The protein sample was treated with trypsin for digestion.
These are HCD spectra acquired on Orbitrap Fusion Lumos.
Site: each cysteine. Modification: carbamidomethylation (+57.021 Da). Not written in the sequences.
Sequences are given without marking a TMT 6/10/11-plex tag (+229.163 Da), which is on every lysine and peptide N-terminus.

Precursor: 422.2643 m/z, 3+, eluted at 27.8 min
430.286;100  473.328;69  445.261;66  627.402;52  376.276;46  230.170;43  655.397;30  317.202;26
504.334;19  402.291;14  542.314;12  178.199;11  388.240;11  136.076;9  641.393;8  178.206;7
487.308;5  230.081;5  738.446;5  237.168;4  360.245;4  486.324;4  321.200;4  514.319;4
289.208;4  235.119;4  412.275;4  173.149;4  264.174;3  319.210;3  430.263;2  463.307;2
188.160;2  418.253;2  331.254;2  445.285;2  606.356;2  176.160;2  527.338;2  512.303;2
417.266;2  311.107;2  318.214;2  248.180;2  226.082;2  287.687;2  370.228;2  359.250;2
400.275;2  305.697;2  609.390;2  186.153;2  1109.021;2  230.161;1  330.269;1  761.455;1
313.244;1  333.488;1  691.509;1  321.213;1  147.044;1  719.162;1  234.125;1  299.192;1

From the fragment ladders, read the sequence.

A precursor at m/z 422.2643 with charge 3+ means a neutral mass of 1263.771 Da.

b-ion series, N-terminus onward, starting at 1.007 (a proton):
b1 317.202: +316.195 = S with the terminal +229.16
b2 388.240: +71.038 = A
b3 445.261: +57.021 = G
b4 542.314: +97.053 = P
b5 655.397: +113.083 = L/I
(MH+ - H2O) less the final b ion: 591.37 = an unassigned stretch

Partial sequence: SAGPL[591.37 Da]. Any L could be I.

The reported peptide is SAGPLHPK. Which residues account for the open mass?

591.37: HPK[TMT6plex], 591.370 by calculation
Total: 1263.771 Da calculated, 1263.771 Da from the precursor.

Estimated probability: 99%
Labelled peaks: 376.276 is y1 | 473.328 is y2 | 237.168 is y2^2 | 305.697 is y3^2 | 317.202 is b1 | 388.240 is b2 | 445.261 is b3 | 542.314 is b4 | 655.397 is b5 | 359.250 is y1-NH3 | 370.228 is b2-H2O | 289.208 is a1 | 360.245 is a2 | 417.266 is a3 | 514.319 is a4 | 627.402 is a5 | 235.119 is int HP | 230.170 is tag ion